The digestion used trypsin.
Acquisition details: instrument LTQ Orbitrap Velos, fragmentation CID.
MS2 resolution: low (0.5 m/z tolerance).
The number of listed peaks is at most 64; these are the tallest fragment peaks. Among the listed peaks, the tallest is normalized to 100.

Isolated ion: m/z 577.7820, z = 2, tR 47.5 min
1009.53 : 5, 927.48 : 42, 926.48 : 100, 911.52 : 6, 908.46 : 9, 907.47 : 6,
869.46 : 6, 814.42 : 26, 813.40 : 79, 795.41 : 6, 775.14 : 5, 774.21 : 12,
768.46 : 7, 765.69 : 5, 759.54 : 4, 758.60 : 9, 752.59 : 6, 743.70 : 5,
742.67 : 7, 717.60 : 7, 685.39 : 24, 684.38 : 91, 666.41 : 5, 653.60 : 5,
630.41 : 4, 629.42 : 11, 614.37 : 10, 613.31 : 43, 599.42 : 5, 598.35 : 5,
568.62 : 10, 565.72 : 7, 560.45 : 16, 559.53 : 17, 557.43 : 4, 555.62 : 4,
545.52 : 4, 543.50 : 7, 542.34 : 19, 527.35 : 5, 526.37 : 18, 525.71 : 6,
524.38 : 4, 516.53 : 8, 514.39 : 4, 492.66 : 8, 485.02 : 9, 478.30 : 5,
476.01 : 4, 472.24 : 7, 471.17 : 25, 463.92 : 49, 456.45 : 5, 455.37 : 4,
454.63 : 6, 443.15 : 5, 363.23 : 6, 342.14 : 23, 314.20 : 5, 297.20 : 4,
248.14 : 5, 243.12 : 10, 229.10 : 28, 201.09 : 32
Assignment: N[Deamidated]ILEASYDTK [98%]
Modified residues: deamidation on N1 | Formula: C50H79N11O20 | Share of listed intensity explained: 75% | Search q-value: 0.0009 | Measured neutral mass: 1153.549 Da
Labelled peaks:
a2 201.09
b2 229.10
y2 248.14
a3 314.20
b3 342.14
y3 363.23
y8 2+ 463.92
b4 471.17
b4 isotope 472.24
b5-H2O 524.38
y4 526.37
y4 isotope 527.35
b5 542.34
b5 isotope 543.50
parent-H2O 2+ 568.62
y5 613.31
y5 isotope 614.37
b6 629.42
b6 isotope 630.41
y6-H2O 666.41
y6 684.38
y6 isotope 685.39
y7-H2O 795.41
y7 813.40
y7 isotope 814.42
b8 907.47
y8-H2O 908.46
y8 926.48
y8 isotope 927.48